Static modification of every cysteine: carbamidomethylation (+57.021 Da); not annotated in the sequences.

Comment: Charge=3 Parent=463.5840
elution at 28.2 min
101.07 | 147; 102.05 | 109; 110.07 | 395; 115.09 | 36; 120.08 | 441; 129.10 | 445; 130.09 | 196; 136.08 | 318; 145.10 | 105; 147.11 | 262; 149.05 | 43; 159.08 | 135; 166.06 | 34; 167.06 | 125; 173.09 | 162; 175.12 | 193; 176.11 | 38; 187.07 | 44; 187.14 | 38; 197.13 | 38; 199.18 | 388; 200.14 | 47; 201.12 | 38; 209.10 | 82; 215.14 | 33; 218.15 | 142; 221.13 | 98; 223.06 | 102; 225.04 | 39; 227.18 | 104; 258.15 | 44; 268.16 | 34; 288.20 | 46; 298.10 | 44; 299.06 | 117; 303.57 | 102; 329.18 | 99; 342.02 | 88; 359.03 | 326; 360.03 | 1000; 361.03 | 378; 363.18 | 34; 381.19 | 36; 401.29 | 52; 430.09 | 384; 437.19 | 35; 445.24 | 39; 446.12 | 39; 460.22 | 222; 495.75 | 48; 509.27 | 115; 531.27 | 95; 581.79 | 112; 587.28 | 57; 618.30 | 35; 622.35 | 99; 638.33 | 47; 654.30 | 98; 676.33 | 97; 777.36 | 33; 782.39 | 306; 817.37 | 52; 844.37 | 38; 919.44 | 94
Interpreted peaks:
ion	m/z
y1	147.11
y2	218.15
y4	509.27
y5	622.35
y6	782.39
y7	919.44
y7 2+	460.22
y8 2+	495.75
y9 2+	531.27
y10 2+	581.79
y11 2+	638.33
b2	227.18
y1-H2O	129.10
y1-NH3	130.09
y2-H2O	200.14
y2-NH3	201.12
y3-NH3	329.18
a2	199.18
int TAAH	381.19
int CLY	437.19
Q immonium	101.07
H immonium	110.07
Y immonium	136.08
Suggested sequence: ILTAAHCLYQAK
ID confidence: 99%
Could also be: none
Elemental formula: C62H101N17O17S; Precursor mass error: +1.4 ppm; Protein match: Coagulation factor X (F10, P00742); Protein's organism: Homo sapiens; Cleavage: one end was not made by the enzyme; Stretches of unproven order: Y9-Q10

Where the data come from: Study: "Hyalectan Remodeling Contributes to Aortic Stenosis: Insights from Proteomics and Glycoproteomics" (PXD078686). The sample derives from Homo sapiens. The sample: material: aortic valve leaflet; extract: 4 M guanidine hydrochloride extract (core matrisome), deglycosylated. For digestion, trypsin was used. Recorded with HCD fragmentation (instrument: Q Exactive HF).